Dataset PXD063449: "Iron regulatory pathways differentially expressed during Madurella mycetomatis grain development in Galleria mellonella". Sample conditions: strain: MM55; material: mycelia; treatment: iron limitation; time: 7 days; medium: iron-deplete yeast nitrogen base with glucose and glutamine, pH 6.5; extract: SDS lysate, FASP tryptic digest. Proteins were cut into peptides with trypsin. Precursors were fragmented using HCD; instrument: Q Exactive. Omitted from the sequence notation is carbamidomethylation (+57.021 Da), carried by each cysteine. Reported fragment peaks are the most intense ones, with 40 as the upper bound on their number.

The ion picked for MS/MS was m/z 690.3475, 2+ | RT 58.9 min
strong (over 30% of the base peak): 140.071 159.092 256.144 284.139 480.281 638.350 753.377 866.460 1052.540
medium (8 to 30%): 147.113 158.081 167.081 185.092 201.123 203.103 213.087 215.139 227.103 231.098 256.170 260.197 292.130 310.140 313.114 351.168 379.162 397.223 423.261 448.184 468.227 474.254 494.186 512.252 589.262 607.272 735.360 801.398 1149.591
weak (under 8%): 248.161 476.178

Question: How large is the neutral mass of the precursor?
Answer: Applying (m/z − 1.00728) × 2 yields 1378.680 Da.

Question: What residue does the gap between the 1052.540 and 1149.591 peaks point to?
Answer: A residue mass of 97.053, that of proline (P), matches the observed gap of 97.051.

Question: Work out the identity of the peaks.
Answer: 256.144 [internal-PW-CO] | 866.460 [y8] | 284.139 [internal-PW] | 753.377 [y7] | 638.350 [y6] | 159.092 [imm. W] | 1052.540 [y9] | 480.281 [y4] | 260.197 [y2] | 147.113 [y1] | 203.103 [a2] | 213.087 [b2-H2O] | 512.252 [internal-PWLD] | 310.140 [b3-H2O] | 1149.591 [y10] | 423.261 [y3] | 735.360 [y7-H2O] | 397.223 [internal-PWL] | 231.098 [b2] | 379.162 [internal-GTGY]

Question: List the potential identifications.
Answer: {"ETPWLDGTGYLK": 0.99}

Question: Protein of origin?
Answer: 3-isopropylmalate dehydratase (MMYC01_204862, A0A175W5R4), residues 738 to 749.

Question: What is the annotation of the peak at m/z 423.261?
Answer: What appears at m/z 423.261 is y3, namely the last 3 residues (YLK), charge 1+.